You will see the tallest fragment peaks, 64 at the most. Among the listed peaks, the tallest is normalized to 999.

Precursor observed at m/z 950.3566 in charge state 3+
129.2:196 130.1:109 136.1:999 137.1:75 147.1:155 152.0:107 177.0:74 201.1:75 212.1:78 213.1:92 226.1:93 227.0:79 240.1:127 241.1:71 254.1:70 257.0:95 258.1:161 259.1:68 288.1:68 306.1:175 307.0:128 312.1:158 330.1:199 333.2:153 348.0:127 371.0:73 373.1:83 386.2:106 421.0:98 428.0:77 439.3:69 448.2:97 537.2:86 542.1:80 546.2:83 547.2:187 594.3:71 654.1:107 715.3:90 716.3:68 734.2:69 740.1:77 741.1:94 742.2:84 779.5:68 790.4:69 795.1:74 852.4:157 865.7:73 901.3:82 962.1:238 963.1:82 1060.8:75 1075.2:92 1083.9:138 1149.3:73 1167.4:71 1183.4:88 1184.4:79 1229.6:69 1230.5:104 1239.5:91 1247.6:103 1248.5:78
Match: GAQEAEENPDADREFDDES[Phospho]SEDGEK
Estimated confidence: 55%
Alternatives: GAQEAEENPDADREFDDESS[Phospho]EDGEK, probability 45%
Positional isomers that this scan does not fully resolve.
Species: Mus musculus | Measured neutral mass: 2848.048 Da
Interpreted peaks (first sequence): 129.2: b2 or y1-H2O, 258.1: y2-H2O, 147.1: y1, 333.2: y3, 240.1: b3-NH3, 386.2: b4, 448.2: y4, 257.0: b3, 1239.5: y11-H3PO4, 715.3: b7, 1183.4: y21-H3PO4++, 734.2: y12++, 439.3: b5-H2O

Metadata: The biological source of the sample is Mus musculus. The data come from Orbitrap Fusion Lumos. Low-resolution MS/MS; allow 0.5 m/z on fragment masses.